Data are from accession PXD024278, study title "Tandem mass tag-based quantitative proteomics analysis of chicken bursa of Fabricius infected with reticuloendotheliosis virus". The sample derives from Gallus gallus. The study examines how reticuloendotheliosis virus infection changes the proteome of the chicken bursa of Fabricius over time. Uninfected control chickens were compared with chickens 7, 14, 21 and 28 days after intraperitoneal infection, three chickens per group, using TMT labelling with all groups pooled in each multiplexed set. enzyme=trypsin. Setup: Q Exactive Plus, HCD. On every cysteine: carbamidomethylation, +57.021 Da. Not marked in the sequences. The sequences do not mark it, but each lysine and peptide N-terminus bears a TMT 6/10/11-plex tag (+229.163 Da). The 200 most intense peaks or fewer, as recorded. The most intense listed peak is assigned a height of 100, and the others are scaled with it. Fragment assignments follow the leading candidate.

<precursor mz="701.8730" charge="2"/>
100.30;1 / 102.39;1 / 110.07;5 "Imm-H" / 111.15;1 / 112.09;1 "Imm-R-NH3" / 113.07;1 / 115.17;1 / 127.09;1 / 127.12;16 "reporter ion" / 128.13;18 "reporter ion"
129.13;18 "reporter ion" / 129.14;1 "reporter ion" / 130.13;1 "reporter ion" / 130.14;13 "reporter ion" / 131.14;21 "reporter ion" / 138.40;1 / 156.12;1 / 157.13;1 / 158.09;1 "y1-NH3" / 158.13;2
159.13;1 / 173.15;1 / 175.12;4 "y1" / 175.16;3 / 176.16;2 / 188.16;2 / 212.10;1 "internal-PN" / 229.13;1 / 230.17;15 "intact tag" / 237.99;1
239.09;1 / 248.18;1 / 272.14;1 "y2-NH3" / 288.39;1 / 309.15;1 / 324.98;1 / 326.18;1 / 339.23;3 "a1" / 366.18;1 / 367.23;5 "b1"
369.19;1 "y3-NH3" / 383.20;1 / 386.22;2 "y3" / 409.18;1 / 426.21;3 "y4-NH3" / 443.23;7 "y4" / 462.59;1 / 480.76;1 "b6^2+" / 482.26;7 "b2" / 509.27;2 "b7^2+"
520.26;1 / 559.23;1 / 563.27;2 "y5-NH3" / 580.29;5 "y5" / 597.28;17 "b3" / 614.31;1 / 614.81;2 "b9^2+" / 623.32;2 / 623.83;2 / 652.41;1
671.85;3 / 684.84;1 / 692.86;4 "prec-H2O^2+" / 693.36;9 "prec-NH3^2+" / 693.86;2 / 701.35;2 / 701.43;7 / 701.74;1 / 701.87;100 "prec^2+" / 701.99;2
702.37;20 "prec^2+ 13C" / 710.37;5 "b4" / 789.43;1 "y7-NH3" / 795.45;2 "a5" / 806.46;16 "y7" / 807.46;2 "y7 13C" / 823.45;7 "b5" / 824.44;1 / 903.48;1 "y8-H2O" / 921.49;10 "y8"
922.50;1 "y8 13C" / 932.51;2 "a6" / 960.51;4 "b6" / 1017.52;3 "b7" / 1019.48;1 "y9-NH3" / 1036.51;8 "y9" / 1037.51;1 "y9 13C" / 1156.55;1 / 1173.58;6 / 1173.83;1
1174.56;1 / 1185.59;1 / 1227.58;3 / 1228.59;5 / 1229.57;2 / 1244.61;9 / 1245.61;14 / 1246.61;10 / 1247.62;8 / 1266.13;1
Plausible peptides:
* HDDLLHGPNR	99%
PTMs: only the fixed ones
Calculated monoisotopic mass: 1401.7316 Da
Mass error: -0.1 ppm
Matched intensity: 76%